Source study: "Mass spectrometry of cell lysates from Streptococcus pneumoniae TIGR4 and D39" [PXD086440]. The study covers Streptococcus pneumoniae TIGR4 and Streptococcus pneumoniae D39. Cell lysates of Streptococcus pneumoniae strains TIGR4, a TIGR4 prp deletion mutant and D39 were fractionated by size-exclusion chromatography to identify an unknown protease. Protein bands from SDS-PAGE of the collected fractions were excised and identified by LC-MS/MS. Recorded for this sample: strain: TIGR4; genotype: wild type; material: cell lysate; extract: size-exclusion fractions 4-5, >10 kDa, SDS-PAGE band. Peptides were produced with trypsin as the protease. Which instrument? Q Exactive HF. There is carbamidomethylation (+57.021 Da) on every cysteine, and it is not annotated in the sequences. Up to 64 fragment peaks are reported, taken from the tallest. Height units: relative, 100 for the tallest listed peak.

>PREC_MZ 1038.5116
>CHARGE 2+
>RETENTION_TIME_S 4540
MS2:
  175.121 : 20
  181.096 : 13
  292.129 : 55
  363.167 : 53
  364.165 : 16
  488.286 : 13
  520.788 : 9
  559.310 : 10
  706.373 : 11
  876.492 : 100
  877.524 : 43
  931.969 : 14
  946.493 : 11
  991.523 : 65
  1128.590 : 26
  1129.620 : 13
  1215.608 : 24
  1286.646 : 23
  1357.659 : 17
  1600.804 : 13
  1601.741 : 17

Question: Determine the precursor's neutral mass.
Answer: First m/z − 1.00728, then × 2: 2075.009 Da.

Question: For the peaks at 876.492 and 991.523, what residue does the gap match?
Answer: The difference is 115.031, which corresponds to asparagine (N) with deamidation, residue mass 115.027.

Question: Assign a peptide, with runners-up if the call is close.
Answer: YQAIENAASHN[Deamidated]GIFAALER
Chance of being right: 99%

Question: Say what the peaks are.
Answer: 175.12 is y1; 488.29 is y4; 559.31 is y5; 876.49 is y8; 991.52 is y9; 1128.59 is y10; 1215.61 is y11; 1286.65 is y12; 1357.66 is y13; 292.13 is b2; 363.17 is b3

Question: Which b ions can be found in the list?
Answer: b2 and b3.